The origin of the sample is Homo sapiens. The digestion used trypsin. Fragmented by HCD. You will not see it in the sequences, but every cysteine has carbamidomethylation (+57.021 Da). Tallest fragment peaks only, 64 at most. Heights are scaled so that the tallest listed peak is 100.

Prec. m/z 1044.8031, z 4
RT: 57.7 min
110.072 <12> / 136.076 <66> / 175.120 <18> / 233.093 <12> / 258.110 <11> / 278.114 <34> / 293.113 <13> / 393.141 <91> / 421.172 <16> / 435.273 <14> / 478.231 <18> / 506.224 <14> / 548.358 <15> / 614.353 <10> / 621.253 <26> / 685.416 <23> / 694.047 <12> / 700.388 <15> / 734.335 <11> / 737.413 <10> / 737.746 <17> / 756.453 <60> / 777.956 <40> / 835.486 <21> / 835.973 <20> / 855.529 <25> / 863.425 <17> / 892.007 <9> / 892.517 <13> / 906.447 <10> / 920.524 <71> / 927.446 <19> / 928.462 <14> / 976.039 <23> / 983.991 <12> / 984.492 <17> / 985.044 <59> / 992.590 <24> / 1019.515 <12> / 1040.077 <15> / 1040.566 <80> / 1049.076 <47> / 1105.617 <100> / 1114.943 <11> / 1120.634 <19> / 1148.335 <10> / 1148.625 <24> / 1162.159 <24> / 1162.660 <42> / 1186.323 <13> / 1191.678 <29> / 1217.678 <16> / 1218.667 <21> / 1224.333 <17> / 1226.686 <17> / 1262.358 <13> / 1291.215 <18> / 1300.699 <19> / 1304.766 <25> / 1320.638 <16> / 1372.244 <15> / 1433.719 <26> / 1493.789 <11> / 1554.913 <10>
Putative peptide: YNDIDLTIDKEIYEQLLQEGIDHLLAQHVAHLFIR
Conf.: 0.99
Competing matches: none in contention
Molecular formula: C190H295N49O57
Calculated mass: 4175.1691 Da
Precursor mass error: +3.4 ppm
Order not fixed by the main ion series: Y1-N2, T7-E11, Y13-E14, I21-D22, H23-L24, F33-I34
Peak identities:
110.072  imm(H)
136.076  imm(Y)
175.120  y1
258.110  int(EQ)
278.114  b2
293.113  int(YE)
393.141  b3
421.172  int(YEQ)
435.273  y3
478.231  a4
506.224  b4
548.358  y4
621.253  b5
685.416  y5
734.335  b6
737.413  y19^3+
737.746  y19^3+ isotope
756.453  y6
777.956  y13^2+
855.529  y7
863.425  b14^2+
892.007  y15^2+
892.517  y15^2+ isotope
920.524  y16^2+
927.446  b15^2+
976.039  y17-H2O^2+
983.991  b16^2+
984.492  b16^2+ isotope
985.044  y17^2+
992.590  y8
1019.515  b26^3+
1040.077  y18-H2O^2+
1040.566  y18-NH3^2+
1049.076  y18^2+
1105.617  y19^2+
1120.634  y9
1162.159  y20^2+
1162.660  y20^2+ isotope
1191.678  y10
1217.678  y21-NH3^2+
1224.333  y31^3+
1304.766  y11
1320.638  b11
1372.244  y23^2+
1433.719  b12
1554.913  y13